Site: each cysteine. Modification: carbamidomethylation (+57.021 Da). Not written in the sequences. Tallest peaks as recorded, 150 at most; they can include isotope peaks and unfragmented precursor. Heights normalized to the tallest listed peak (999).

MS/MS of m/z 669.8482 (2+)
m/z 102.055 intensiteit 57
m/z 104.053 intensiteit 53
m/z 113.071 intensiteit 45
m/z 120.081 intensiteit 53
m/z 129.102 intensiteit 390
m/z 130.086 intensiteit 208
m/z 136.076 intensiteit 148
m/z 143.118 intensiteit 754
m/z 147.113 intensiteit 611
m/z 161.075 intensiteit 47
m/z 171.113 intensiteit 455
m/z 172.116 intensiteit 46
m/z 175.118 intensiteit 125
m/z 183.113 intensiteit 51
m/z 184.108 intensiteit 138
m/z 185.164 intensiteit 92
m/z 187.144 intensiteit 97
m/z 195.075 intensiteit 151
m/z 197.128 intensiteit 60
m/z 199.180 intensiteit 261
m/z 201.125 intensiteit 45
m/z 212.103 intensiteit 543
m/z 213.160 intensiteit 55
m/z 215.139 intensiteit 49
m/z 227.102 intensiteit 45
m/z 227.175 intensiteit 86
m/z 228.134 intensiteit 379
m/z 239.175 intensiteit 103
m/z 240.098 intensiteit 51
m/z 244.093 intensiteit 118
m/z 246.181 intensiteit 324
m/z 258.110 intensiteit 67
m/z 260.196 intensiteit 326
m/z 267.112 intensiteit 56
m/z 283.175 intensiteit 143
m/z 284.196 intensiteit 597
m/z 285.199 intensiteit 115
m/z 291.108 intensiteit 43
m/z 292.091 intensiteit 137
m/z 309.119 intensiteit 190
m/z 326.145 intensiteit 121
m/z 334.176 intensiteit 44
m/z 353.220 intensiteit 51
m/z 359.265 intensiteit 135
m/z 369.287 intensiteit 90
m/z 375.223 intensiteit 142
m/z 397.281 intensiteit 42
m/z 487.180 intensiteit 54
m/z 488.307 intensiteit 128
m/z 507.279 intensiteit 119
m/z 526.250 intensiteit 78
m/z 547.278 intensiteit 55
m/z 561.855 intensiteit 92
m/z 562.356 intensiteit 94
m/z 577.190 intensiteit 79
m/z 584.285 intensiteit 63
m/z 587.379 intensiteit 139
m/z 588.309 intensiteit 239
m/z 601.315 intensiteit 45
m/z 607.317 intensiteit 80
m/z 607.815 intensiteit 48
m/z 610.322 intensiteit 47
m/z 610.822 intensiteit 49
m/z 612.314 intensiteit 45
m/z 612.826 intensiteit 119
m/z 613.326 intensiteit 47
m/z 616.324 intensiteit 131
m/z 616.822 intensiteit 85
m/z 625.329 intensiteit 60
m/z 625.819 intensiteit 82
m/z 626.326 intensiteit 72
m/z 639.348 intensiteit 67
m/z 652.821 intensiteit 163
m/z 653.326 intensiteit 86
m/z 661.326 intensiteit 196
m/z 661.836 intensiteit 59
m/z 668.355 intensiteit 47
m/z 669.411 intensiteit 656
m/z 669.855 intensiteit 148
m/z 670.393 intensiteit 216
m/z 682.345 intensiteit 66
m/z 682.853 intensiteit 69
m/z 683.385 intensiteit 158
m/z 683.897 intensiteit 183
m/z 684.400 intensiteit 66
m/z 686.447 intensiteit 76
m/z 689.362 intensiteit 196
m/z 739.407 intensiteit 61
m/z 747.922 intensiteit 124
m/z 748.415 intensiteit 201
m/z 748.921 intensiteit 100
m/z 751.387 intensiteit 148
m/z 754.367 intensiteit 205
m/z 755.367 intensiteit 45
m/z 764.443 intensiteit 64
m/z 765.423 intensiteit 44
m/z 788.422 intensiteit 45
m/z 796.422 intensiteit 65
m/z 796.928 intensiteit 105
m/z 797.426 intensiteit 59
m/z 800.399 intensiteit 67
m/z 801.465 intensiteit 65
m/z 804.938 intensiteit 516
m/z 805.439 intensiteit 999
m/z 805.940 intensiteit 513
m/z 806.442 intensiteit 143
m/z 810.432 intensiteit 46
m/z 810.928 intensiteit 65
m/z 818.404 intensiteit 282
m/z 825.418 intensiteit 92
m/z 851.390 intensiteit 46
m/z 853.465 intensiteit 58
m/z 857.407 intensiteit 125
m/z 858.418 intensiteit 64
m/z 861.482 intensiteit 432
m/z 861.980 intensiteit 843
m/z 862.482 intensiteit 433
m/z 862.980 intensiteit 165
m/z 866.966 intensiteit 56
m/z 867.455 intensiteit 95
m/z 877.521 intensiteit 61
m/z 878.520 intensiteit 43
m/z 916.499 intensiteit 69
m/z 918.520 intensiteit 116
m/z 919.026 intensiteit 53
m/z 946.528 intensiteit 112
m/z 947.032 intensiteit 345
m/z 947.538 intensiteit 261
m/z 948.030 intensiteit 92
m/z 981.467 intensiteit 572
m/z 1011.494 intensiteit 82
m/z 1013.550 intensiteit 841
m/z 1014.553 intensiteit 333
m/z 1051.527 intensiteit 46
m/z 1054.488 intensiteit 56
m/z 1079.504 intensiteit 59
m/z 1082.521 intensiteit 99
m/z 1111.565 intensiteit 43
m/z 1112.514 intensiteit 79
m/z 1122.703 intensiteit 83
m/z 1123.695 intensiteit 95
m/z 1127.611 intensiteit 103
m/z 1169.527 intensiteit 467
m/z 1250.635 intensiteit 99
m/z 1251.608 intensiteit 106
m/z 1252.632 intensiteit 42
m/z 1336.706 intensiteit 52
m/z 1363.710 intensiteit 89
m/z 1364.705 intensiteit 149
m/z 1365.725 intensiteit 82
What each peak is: y1 +K 147.113 | y2 +I 260.196 | y3 +D 375.223 | y4 +I 488.307 | y5 +V 587.379 | y6 +V 686.447 | y7 +D 801.465 | y8 +D 916.499 | y9 +P 1013.550 | y9++ 507.279 | y11++ +PN 612.826 | b2 +NP 212.103 | b3 +N 326.145 | b8 851.390 | b10 +ID 1079.504 | y1-H2O 129.102 | y1-NH3 130.086 | b2-NH3 195.075 | b3-NH3 309.119 | a2 184.108 | internal PDDVV 526.250 | y11++ iso1 613.326 | y9 iso1 1014.553
Call: NPNPDDVVIDIK (99%)
Formula: C58H95N15O21
Theoretical neutral mass: 1337.6827 Da
Precursor mass error: -0.6 ppm
Intensity explained: 21%
Order not fixed by the main ion series: none
Likely also present: GIGMYETPTGWK [z=2] - b2 171.113 | b3 228.134 | y5 588.309 | y6 689.362 | y7 818.404 | y8 981.467 | y9 1112.514 | y10 1169.527

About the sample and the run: A ground-truth metaproteomics dataset built to benchmark statistical methods for differential protein abundance. Six microbes were grown in biological quadruplicate under one or two conditions (temperature, light, medium, or closely related strains) and their peptides were mixed at defined ratios into three background matrices (mouse feces, sterile corn root, gnotobiotic mouse feces), giving 13 mixes of different complexity in quadruplicate; pure cultures were also measured. Digestion protease: trypsin. Mass spectrometer Orbitrap Exploris 480, fragmentation HCD.